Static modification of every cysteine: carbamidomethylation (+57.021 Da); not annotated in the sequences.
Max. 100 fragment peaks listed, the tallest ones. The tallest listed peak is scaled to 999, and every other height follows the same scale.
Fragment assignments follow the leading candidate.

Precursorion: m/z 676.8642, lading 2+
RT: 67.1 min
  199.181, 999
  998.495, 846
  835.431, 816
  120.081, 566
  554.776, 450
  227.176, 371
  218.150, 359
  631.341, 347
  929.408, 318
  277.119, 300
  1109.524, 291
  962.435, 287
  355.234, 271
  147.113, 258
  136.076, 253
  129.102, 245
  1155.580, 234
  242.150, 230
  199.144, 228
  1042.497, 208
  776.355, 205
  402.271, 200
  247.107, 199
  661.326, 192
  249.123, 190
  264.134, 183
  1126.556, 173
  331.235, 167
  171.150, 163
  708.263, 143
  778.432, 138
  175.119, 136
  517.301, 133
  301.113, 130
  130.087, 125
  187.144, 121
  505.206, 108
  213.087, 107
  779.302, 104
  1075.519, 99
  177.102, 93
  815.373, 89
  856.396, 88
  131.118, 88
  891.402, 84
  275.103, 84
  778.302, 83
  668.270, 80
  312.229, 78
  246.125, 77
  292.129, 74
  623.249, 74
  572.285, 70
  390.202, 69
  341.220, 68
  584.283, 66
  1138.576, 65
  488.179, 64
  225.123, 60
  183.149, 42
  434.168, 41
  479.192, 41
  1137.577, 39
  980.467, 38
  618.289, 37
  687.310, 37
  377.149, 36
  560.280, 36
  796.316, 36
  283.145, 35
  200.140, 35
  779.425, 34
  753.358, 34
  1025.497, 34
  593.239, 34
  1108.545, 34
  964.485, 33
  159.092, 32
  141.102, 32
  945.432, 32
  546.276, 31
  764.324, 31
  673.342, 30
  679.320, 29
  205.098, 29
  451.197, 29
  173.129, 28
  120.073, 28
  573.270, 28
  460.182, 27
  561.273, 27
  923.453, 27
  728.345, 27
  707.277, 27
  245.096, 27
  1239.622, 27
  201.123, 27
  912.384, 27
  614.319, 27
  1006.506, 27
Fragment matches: y1 (147.11), y2 (218.15), y3 (331.24), y4 (402.27), y5 (517.30), y6 (631.34), y8 (835.43), y9 (998.50), y10 (1126.56), b2 (227.18), b3 (355.23), y1-H2O (129.10), y1-NH3 (130.09), y2-H2O (200.14), y2-NH3 (201.12), y6-NH3 (614.32), y10-H2O (1108.55), y10-NH3 (1109.52), y10-H2O++ (554.78), a2 (199.18), int. GF-CO (177.10), int. GF (205.10), int. LQ (242.15), int. QY-CO (264.13), int. QY (292.13), int. NDA (301.11), int. FND (377.15), int. GFND (434.17), imm(F) (120.08), imm(Y) (136.08)
ID: LLQYGFNDAIAK
Probability: 0.99
Close rivals: none found
Chemical formula: C63H97N15O18
Theoretical neutral mass: 1351.7136 Da
Precursor mass error: +0.2 ppm
Share of listed intensity explained: 57%
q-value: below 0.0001
Protein's organism: Solanum lycopersicum
Measured neutral mass: 1351.714 Da
Stretches of unproven order: G5-F6
Probable second peptide in the scan: FEIWDTAGQER, charge 2, m/z 676.32; its peaks: y1 (175.12), b2 (277.12), b3 (390.20), y5 (560.28), y6 (661.33), y7 (776.36), y8 (962.44), y9 (1075.52)

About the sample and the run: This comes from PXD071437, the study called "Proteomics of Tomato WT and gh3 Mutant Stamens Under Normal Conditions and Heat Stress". Source organism: Solanum lycopersicum. Stamens ground, lysed in SDT buffer, FASP tryptic digestion, nano-UPLC coupled to Q Exactive Plus orbitrap mass spectrometer. Recorded for this sample: strain: Micro-Tom; material: stamens from 10 mm floral buds. enzyme=trypsin.